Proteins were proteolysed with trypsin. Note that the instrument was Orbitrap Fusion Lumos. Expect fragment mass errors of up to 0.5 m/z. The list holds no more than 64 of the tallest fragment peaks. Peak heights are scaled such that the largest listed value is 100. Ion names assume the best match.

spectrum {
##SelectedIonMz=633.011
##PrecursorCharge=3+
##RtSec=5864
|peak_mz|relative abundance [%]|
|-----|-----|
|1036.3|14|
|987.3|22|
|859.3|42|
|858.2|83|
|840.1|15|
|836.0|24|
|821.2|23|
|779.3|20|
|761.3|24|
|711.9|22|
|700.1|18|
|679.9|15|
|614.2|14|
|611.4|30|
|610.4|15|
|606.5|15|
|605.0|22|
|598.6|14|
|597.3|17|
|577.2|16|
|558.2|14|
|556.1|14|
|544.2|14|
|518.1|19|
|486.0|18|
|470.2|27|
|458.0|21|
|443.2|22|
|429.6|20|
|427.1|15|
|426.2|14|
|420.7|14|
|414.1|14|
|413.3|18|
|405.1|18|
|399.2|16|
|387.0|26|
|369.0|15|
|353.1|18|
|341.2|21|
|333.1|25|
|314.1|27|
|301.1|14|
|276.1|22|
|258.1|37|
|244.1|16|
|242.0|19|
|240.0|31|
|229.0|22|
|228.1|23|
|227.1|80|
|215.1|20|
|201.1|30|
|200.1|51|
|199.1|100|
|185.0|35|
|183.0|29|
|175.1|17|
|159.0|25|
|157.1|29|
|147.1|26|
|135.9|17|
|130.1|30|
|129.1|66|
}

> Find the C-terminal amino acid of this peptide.
That is lysine (K).

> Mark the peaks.
147.1 y_1 +K
276.1 y_2 +E
405.1 y_3 +E
518.1 y_4 +I
761.3 y_7 +GGE
858.2 y_8 +P
429.6 y_8^2+
558.2 y_10^2+ +KE
779.3 y_14^2+
836.0 y_15^2+ +L
227.1 b_2 +LL
597.3 b_11^2+
129.1 y_1-H2O
258.1 y_2-H2O
199.1 a_2
859.3 y_8 isotope

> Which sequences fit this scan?
1. LLLAELEKEPGGEIEEK - 99%

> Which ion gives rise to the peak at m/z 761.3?
m/z 761.3 = y_7; the last 7 residues (GGEIEEK), charge 1+.